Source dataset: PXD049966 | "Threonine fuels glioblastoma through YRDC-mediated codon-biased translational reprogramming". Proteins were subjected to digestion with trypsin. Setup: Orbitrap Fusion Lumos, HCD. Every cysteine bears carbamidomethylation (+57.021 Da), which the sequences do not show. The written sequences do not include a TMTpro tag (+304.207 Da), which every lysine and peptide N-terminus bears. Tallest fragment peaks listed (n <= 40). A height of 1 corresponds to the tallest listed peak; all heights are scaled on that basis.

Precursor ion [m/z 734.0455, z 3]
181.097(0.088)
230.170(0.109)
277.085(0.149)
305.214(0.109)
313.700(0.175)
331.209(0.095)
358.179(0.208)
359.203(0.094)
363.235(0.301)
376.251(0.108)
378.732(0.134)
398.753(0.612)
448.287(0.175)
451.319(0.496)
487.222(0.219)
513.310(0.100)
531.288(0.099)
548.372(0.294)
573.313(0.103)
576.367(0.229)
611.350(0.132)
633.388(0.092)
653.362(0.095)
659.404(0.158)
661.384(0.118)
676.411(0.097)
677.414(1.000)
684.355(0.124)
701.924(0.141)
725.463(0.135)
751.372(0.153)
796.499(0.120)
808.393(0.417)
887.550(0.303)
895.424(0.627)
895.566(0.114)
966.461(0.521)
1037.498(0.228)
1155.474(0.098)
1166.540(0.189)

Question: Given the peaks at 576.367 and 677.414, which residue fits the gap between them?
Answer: The separation is 101.047, consistent with threonine (T) at residue mass 101.048.

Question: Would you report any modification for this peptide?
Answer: Yes. What should be reported: oxidation on M7.

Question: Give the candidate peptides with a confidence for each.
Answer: TGLTPLM(+15.99)EAASGGYAEVGR
How sure: 99%
Also possible: none found

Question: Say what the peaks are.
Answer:
ion	m/z
int. M(+15.99)E	277.09
whole tag	305.21
y3	331.21
int. PLM(+15.99)	358.18
int. PLM(+15.99)E	487.22
y5	531.29
a3	548.37
b3	576.37
b4-H2O	659.40
b4	677.41
y7	751.37
y8	808.39
b6	887.55
y9	895.42
y10	966.46
y11	1037.50
y12	1166.54

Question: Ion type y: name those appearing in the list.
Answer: y3, y5, y7, y8, y9, y10, y11 and y12.

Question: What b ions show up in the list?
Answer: b3, b4 and b6.